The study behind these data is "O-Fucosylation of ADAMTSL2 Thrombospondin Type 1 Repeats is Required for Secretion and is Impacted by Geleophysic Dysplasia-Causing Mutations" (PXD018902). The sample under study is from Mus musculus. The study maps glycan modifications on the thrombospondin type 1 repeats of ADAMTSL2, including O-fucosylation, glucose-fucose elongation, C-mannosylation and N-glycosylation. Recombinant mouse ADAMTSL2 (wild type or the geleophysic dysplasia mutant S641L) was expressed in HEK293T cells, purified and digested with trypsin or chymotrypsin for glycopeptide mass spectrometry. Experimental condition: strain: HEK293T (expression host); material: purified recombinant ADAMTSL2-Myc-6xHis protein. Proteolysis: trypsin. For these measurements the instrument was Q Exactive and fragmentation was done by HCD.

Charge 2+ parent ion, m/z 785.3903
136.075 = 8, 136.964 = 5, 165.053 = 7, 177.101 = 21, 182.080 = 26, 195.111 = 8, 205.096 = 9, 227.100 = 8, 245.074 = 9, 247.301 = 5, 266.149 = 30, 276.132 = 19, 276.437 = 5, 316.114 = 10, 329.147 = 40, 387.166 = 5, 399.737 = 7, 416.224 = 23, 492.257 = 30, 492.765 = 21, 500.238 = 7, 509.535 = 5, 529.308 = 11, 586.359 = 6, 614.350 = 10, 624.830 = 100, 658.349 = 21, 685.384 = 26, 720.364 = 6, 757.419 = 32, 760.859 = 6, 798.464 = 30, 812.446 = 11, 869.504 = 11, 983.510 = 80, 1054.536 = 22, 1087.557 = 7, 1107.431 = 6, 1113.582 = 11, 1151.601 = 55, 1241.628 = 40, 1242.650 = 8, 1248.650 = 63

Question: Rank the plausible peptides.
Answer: KSADVLALADEAGFY (firm, 99%)

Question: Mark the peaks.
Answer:
- Imm-Y, 136.075
- y1+, 182.080
- int AGF, 276.132
- int ADE, 316.114
- y2+, 329.147
- b8++, 399.737
- b10++, 492.765
- b6+, 614.350
- b7+, 685.384
- b8+, 798.464
- b9+, 869.504
- b11+, 1113.582
- b13+, 1241.628

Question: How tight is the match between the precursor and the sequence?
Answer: The deviation from the calculated m/z of 785.3934 is -3.9 ppm.

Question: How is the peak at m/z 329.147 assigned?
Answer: You are looking at y2+ at m/z 329.147, which corresponds to the last 2 residues (FY), charge 1+.